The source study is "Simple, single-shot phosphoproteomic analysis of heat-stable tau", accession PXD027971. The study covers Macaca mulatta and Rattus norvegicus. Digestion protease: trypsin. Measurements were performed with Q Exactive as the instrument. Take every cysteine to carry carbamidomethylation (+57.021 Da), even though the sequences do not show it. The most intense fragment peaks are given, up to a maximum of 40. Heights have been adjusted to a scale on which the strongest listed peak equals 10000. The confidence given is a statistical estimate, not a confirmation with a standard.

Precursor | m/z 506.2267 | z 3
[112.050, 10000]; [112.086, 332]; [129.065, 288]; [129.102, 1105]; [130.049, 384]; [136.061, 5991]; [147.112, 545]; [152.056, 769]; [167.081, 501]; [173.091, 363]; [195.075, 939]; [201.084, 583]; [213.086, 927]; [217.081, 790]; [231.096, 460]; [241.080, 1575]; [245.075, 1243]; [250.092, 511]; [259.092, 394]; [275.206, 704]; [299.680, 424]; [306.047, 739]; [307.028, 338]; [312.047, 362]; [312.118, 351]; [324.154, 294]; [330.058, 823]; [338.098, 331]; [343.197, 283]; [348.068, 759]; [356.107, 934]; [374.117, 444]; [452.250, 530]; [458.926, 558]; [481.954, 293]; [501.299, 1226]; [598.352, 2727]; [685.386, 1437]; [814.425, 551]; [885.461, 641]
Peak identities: y1-H2O = 129.10, y1 = 147.11, a2 = 231.10, b2-H2O = 241.08, b2 = 259.09, y2 = 275.21, y5++ = 299.68, int. PPE = 324.15, y6++ = 343.20, b3-H2O = 356.11, b3 = 374.12, int. PPEK = 452.25, y4 = 501.30, y5 = 598.35, y6 = 685.39, y7 = 814.43, y8 = 885.46
Ranked matches:
#1 EEDEEAESPPEKK, 99%
Elemental formula: C62H97N15O29
Theoretical neutral mass: 1515.6577 Da
Explained intensity: 34%
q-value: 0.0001